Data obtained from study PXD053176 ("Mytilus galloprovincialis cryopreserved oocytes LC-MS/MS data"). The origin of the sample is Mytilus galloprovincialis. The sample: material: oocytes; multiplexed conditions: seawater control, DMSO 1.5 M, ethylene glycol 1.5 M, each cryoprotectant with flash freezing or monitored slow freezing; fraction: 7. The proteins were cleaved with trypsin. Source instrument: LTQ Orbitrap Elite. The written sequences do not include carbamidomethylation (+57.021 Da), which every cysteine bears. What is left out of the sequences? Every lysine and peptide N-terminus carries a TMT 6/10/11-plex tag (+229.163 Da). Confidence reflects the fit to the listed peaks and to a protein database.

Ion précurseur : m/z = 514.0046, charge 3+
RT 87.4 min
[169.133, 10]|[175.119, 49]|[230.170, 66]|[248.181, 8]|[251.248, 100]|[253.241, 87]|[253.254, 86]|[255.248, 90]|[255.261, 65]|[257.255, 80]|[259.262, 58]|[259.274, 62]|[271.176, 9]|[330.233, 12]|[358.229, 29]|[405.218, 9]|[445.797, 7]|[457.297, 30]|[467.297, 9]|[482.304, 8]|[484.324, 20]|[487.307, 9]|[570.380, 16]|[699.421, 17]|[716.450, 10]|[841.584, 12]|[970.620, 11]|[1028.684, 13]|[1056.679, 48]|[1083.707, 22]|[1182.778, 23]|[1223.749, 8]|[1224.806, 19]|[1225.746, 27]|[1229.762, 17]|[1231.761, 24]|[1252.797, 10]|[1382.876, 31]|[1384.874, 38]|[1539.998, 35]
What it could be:
1) QVIEKPVIR | 99%
Formula: C65[13C]8H128N16[15N]2O17
Share of listed intensity explained: 35%
Backbone bonds with an ion: 7 of 8
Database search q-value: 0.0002
Taxon: Mytilus galloprovincialis
Precursor neutral mass: 1538.992 Da
Order not fixed by the main ion series: P6-V7
Fragment ions: 175.12 [y1] | 230.17 [tag ion] | 271.18 [y2-NH3] | 330.23 [a1] | 358.23 [b1] | 457.30 [b2] | 467.30 [y4-NH3] | 484.32 [y4] | 570.38 [b3] | 699.42 [b4] | 841.58 [y5] | 970.62 [y6] | 1028.68 [a5] | 1056.68 [b5] | 1083.71 [y7] | 1182.78 [y8] | 1224.81 [a7] | 1252.80 [b7] | 1540.00 [precursor]